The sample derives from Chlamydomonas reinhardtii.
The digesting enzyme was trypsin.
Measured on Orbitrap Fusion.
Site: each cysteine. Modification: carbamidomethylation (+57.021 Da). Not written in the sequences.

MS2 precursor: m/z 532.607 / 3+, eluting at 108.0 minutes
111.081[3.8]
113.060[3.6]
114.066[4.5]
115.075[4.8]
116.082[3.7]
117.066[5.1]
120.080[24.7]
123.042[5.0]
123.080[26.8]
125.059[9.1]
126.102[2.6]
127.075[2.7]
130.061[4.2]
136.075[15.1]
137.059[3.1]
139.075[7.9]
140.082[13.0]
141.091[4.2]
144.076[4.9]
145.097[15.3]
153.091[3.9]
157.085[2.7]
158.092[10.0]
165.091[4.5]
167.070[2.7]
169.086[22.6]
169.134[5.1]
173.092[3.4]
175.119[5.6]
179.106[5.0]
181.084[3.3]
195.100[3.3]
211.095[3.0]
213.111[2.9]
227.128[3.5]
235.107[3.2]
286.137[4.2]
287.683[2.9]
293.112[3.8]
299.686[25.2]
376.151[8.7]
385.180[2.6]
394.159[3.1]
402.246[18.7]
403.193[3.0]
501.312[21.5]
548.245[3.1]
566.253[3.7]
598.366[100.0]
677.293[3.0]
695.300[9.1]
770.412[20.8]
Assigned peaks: 175.119 y_1 +R | 402.246 y_3 +NL | 501.312 y_4 +V | 598.366 y_5 +P | 299.686 y_5(2+) | 770.412 y_7 +GD | 173.092 b_2 +TA | 566.253 b_5 +YET | 158.092 y_1-NH3 | 695.300 b_6-H2O | 145.097 a_2 | 235.107 internal-AY | 286.137 internal-LGD | 293.112 internal-YE | 376.151 internal-YET-H2O | 394.159 internal-YET | 120.080 imm F | 136.075 imm Y
Putative peptide: TAYETFLGDPVNLR (confidence 0.99)
Matched intensity: 61%
Bond coverage: 7 of 13
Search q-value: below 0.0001
Source protein: Peptidase M3A/M3B catalytic domain-containing protein (CHLRE_01g023350v5, A0A2K3E673)
Taxon: Chlamydomonas reinhardtii
Observed mass: 1594.799 Da